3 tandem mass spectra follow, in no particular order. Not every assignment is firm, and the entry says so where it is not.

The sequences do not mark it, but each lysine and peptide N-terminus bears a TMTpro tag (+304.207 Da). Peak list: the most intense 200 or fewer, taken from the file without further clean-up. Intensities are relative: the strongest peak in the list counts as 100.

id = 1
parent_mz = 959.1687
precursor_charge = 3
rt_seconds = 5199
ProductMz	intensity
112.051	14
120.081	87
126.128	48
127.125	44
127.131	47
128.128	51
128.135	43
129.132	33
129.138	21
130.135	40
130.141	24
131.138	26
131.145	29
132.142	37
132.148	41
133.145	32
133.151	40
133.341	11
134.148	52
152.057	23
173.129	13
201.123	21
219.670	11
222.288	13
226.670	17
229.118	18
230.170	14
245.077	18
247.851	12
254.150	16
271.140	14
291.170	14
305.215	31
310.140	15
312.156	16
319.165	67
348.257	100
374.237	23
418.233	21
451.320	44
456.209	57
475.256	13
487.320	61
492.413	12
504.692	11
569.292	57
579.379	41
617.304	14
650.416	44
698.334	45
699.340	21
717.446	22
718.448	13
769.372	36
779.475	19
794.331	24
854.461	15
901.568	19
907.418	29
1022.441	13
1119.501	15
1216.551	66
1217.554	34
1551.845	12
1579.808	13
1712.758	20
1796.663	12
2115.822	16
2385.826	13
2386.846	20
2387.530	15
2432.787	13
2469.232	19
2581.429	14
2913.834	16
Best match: C[Trioxidation]IEALDELASLQVTMQQAQK
Certainty: low, 40%
Fragment matches:
  126.128 reporter ion
  127.125 reporter ion
  127.131 reporter ion
  128.128 reporter ion
  128.135 reporter ion
  129.132 reporter ion
  129.138 reporter ion
  130.135 reporter ion
  130.141 reporter ion
  131.138 reporter ion
  131.145 reporter ion
  132.142 reporter ion
  132.148 reporter ion
  133.145 reporter ion
  133.151 reporter ion
  134.148 reporter ion
  305.215 whole tag
  451.320 y1
  456.209 b1
  569.292 b2
  579.379 y2
  650.416 y3
  698.334 b3
  699.340 b3 isotope
  769.372 b4

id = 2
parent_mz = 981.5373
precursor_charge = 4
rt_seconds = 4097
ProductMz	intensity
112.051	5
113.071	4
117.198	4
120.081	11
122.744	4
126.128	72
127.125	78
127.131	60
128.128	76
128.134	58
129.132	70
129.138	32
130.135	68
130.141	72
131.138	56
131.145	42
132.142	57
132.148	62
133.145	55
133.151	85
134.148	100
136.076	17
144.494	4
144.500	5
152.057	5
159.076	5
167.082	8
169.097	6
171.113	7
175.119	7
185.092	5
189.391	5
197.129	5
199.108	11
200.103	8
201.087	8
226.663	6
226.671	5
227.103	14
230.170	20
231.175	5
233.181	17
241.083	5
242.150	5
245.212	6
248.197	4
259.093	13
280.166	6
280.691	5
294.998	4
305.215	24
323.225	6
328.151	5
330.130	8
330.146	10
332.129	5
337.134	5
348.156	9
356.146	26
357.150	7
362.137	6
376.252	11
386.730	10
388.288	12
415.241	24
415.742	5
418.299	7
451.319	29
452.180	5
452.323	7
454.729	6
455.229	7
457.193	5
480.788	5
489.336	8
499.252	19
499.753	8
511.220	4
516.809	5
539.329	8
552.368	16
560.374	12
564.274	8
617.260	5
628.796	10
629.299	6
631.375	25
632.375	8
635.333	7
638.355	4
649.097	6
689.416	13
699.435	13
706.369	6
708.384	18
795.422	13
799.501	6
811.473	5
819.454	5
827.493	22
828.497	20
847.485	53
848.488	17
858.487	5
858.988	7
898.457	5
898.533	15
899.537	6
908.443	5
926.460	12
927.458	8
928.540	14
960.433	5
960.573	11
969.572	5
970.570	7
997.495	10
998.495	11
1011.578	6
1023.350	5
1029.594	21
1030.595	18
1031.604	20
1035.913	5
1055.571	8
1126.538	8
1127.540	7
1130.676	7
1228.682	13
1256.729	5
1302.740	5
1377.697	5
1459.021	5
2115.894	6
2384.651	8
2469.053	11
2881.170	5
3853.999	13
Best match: ALAETGIAVPSYYNPAAVNPMKFAEQEK via the M+1 peak
Certainty: moderate, 75%
Lower-ranked matches: ALAETGIAVPSYYN[Deamidated]PAAVNPMKFAEQEK (very low, 5%)
A deamidated peptide is hard to tell from a heavier isotope of the unmodified one.
Fragment matches, assuming the first:
  120.081 immonium F
  126.128 reporter ion
  127.125 reporter ion
  127.131 reporter ion
  128.128 reporter ion
  128.134 reporter ion
  129.132 reporter ion
  129.138 reporter ion
  130.135 reporter ion
  130.141 reporter ion
  131.138 reporter ion
  131.145 reporter ion
  132.142 reporter ion
  132.148 reporter ion
  133.145 reporter ion
  133.151 reporter ion
  134.148 reporter ion
  136.076 immonium Y
  242.150 internal-GIA
  305.215 whole tag
  330.146 internal-PSY-H2O
  348.156 internal-PSY
  376.252 b1
  451.319 y1
  452.323 y1 isotope
  489.336 b2
  511.220 internal-PSYY
  560.374 b3
  689.416 b4
  819.454 y4-H2O
  847.485 b6
  848.488 b6 isotope
  858.487 y9(2+)
  858.988 y9(2+) isotope
  960.573 b7
  1031.604 b8
  1055.571 y6
  1130.676 b9

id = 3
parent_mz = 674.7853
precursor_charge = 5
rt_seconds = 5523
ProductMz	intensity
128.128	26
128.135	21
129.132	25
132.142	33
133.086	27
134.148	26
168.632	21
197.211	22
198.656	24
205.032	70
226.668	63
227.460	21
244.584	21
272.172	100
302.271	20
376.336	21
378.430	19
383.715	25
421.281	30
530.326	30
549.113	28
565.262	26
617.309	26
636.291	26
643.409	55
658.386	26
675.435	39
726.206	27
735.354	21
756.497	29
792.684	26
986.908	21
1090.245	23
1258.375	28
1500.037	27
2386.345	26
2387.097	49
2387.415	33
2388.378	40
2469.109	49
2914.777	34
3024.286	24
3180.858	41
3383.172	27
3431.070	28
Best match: GPALLPPPPQMLAPAFPPPLLLPPPTGDPR via the M+1 peak
Certainty: low, 50%
Lower-ranked matches: GPALLPPPPQ[Deamidated]MLAPAFPPPLLLPPPTGDPR (very low, 5%)
A deamidated peptide is hard to tell from a heavier isotope of the unmodified one.
Fragment matches, assuming the first:
  128.128 reporter ion
  128.135 reporter ion
  129.132 reporter ion
  132.142 reporter ion
  134.148 reporter ion
  272.172 y2
  530.326 b3
  643.409 b4
  756.497 b5

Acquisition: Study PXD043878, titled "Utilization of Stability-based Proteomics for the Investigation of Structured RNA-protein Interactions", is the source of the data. The sample comes from Homo sapiens. LNCaP nuclear lysates treated with RNA ligands; SPROX, TPP or triple helix pulldown; iFASP digestion, TMT 16-plex labelling, offline C18 cleanup; LC-MS/MS on Orbitrap Exploris 480. Cleaved with trypsin. Instrument: Orbitrap Exploris 480, HCD.